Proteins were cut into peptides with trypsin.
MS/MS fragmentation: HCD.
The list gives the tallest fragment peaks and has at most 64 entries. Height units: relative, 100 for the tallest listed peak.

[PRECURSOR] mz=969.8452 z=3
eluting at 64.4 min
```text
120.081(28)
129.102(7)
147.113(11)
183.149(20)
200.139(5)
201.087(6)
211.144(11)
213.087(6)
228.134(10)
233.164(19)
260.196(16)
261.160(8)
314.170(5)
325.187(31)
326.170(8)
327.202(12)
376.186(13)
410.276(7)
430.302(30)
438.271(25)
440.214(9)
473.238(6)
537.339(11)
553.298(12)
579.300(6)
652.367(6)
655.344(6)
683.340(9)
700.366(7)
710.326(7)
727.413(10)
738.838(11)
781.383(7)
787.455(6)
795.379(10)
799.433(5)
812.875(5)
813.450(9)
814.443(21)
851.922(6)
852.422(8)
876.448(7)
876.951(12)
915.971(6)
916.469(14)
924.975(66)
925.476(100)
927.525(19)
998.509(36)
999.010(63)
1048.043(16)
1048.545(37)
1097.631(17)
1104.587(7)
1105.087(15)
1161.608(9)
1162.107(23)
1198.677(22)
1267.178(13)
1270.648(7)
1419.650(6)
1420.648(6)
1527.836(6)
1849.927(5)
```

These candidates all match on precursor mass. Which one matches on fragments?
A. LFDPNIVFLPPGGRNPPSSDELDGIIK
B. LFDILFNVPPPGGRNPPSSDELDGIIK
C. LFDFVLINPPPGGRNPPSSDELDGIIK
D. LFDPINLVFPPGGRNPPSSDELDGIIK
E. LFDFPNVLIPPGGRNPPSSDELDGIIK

D
Matching b and y ions: 13 for A, 9 for B, 9 for C, 16 for D and 9 for E.

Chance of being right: 99%
Marked peaks:
y1	147.113
y2	260.196
y4	430.302
y7	787.455
y12	1270.648
y17++	876.448
y18++	924.975
y19++	998.509
y20++	1048.043
y21++	1104.587
y22++	1161.608
b2	261.160
b3	376.186
b4	473.238
b6	700.366
b7	813.450
y1-H2O	129.102
y18-H2O++	915.971
y18-NH3++	916.469
b6-NH3	683.340
a2	233.164
int. PIN	325.187
int. DPI	326.170
int. NLV	327.202
int. PINL	438.271
int. DPIN	440.214
int. PINLV	537.339
int. PPGGRN	579.300
F immonium	120.081
y17++ isotope	876.951
y18++ isotope	925.476
y19++ isotope	999.010
y20++ isotope	1048.545
y21++ isotope	1105.087
y22++ isotope	1162.107